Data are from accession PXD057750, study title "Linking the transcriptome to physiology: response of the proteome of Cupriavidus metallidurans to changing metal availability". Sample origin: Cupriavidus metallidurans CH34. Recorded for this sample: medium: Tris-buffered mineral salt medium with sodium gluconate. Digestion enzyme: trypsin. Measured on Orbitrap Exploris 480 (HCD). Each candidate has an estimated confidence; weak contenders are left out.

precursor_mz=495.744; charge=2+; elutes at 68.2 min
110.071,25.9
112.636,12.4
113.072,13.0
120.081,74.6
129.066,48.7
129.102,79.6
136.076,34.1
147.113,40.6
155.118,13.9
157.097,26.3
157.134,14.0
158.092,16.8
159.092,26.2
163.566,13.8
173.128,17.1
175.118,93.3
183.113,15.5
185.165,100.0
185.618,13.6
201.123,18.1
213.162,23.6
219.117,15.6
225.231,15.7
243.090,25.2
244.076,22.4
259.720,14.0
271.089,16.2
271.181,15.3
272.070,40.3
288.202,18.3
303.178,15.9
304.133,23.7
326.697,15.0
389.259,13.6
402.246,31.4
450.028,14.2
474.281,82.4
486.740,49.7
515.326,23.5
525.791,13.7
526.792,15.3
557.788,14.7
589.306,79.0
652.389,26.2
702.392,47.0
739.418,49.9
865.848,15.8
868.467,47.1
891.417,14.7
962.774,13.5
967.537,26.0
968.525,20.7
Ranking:
#1 QC[Carbamidomethyl]IDWLR (0.99)
PTMs: carbamidomethylation on C2
Calculated mass: 989.4753 Da
Cleavages seen: 5 of 6
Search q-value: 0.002
Precursor neutral mass: 989.473 Da
Residues whose order the peaks leave open: Q1-C2
Fragment matches: 158.092 is y1-NH3 | 159.092 is imm W | 175.118 is y1 | 271.089 is b2-H2O | 272.070 is b2-NH3 | 288.202 is y2 | 474.281 is y3 | 486.740 is prec-H2O^2 | 589.306 is y4 | 702.392 is y5
Probable co-eluting peptide: IVGVM[Oxidation]VESHLVAGR/3 at m/z 494.94, with 303.178 is y3 | 402.246 is y4 | 515.326 is y5 | 652.389 is y6 | 739.418 is y7